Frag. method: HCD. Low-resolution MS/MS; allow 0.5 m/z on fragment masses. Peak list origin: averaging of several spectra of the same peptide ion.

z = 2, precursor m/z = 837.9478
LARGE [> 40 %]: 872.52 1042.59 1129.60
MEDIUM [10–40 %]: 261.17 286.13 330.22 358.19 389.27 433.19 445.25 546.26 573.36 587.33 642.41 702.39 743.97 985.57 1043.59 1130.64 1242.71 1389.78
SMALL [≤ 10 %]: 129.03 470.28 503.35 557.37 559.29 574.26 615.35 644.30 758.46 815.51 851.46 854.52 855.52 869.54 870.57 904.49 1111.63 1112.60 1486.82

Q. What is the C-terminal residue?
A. Lysine, written K.

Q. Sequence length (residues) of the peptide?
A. Peptide length = 16 residues.

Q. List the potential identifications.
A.
1) GMPFISGIGIEALQNK - 99%

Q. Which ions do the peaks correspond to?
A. 261.17 y(2), 389.27 y(3), 573.36 y(5), 702.39 y(6), 815.51 y(7), 872.52 y(8), 985.57 y(9), 1042.59 y(10), 1129.60 y(11), 1242.71 y(12), 1389.78 y(13), 1486.82 y(14), 743.97 y(14)²⁺, 286.13 b(3), 433.19 b(4), 546.26 b(5), 129.03 y(1)-H2O, 854.52 y(8)-H2O, 855.52 y(8)-NH3, 1111.63 y(11)-H2O, 1112.60 y(11)-NH3, 615.35 b(6)-H2O, 574.26 y(5) iso1, 1043.59 y(10) iso1, 1130.64 y(11) iso1

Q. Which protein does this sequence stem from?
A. PTS system galactitol-specific EIIB component (gatB, P37188), residues 72 to 87.

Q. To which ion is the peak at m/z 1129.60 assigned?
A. The peak at m/z 1129.60 comes from y(11), that is, the last 11 residues (SGIGIEALQNK), charge 1+.

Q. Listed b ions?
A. b3, b4 and b5.

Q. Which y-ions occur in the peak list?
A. y2, y3, y5, y6, y7, y8, y9, y10, y11, y12, y13 and y14.